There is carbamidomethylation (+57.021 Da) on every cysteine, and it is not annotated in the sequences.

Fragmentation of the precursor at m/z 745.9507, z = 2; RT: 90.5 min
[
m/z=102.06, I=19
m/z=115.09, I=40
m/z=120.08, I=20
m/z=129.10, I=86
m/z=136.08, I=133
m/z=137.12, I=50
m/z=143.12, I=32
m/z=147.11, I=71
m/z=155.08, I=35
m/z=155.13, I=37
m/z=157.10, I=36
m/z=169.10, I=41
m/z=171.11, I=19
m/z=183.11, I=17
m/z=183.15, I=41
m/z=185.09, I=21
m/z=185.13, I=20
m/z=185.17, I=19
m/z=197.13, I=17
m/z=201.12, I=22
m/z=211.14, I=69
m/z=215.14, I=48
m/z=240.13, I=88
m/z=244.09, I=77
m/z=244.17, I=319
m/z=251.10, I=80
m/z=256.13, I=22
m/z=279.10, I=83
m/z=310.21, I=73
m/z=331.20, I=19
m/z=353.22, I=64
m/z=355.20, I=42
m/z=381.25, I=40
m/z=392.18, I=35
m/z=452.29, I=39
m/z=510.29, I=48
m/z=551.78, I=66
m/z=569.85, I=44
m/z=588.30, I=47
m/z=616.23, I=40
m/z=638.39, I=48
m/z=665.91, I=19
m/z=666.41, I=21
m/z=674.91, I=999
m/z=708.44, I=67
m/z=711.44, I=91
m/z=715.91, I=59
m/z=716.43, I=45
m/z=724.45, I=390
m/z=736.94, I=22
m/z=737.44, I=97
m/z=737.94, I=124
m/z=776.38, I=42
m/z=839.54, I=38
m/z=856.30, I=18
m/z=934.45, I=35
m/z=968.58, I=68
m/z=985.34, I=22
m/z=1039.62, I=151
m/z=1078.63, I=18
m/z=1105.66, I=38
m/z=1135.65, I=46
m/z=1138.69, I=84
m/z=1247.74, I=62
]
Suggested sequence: [+43.0058]-VPLVAEKPLKEPK - confident, 99%
Modified residues: carbamylation on the N-terminus; Chemical formula: C69H119N17O19; Protein match: Glycine--tRNA ligase (GARS1, P41250); Taxon: Homo sapiens; Observed mass: 1489.887 Da
Explained peaks: 674.91 (y12(2+)), 244.17 (y2), 1039.62 (y9), 737.94 (parent-17(2+)+i), 737.44 (parent-17(2+)), 711.44 (y6), 240.13 (b2), 129.10 (y1-18), 1138.69 (y10), 310.21 (int. PLV), 147.11 (y1), 211.14 (int. PL), 968.58 (y8), 353.22 (b3), 1247.74 (b11), 510.29 (int. PLVAE), 638.39 (int. PLVAEK), 569.85 (y10(2+)), 355.20 (y3-18), 183.15 (int. PL-28), 381.25 (int. PLVA), 115.09 (a1), 452.29 (b4), 839.54 (y7), 143.12 (int. VA-28), 736.94 (parent-18(2+)), 666.41 (y12-17(2+)), 102.06 (imm. E), 665.91 (y12-18(2+)), 171.11 (int. VA)

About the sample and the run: Organism of origin: Homo sapiens. Experimental condition: material: cells; strain: 143B.TK- and its rho0 derivative (mixed); method: SILAC labelling, Q Exactive; silac mix: rho0 cells versus parental 143B.TK- cells. The digesting enzyme was trypsin. Fragmentation was carried out by HCD.